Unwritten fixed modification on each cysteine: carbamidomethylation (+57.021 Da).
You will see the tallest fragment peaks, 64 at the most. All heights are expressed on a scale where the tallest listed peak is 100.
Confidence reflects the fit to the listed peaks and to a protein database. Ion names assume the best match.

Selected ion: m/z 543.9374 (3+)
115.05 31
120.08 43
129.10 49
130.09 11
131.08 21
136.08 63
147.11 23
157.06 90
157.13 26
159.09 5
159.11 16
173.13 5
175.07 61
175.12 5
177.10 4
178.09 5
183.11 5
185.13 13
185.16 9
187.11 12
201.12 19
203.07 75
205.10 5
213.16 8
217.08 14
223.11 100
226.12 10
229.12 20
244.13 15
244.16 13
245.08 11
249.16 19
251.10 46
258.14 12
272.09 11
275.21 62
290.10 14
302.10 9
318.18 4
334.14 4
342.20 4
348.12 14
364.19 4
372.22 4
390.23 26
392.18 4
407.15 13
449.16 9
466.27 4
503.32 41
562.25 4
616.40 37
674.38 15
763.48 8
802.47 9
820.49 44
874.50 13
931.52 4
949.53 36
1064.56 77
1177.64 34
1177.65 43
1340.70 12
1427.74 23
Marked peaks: 120.08 = imm F, 129.10 = y1-H2O, 130.09 = y1-NH3, 136.08 = imm Y, 147.11 = y1, 175.07 = a2, 177.10 = internal GF-CO, 187.11 = y3-NH3²⁺, 201.12 = internal LD-CO, 203.07 = b2, 205.10 = internal GF, 217.08 = internal DE-CO, 223.11 = internal SY-CO, 229.12 = internal LD, 244.13 = internal DK, 245.08 = internal DE, 251.10 = internal SY, 272.09 = b3-H2O, 275.21 = y2, 290.10 = b3, 302.10 = internal DEG, 318.18 = internal GFI, 334.14 = internal EGF, 342.20 = internal ILD, 364.19 = internal SYL, 372.22 = y3-H2O, 390.23 = y3, 392.18 = internal YLD, 449.16 = internal DEGF, 466.27 = y8-H2O²⁺, 503.32 = y4, 616.40 = y5, 763.48 = y6, 820.49 = y7, 931.52 = y8-H2O, 949.53 = y8, 1064.56 = y9, 1177.65 = y10, 1340.70 = y11, 1427.74 = y12
Candidate sequences:
* SDSYLDEGFILDKK (99%)
PTMs: none | Elemental formula: C73H112N16O26 | Monoisotopic mass: 1628.7934 Da | Share of listed intensity explained: 73% | Species: Verticillium dahliae | Measured neutral mass: 1628.790 Da | Cleavage: one end was not made by the enzyme | Stretches of unproven order: S1-D2

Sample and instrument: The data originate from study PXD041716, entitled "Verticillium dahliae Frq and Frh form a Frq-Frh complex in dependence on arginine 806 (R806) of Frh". The biological source of the sample is Verticillium dahliae JR2. Experimental condition: strain: JR2; material: mycelium; medium: simulated xylem medium; time: 2 days; extract: GFP pull-down eluate. Digestion: trypsin. The instrument was Q Exactive HF. These are deconvoluted peaks, so an ion of higher charge, the precursor included, can appear at its 1+ m/z.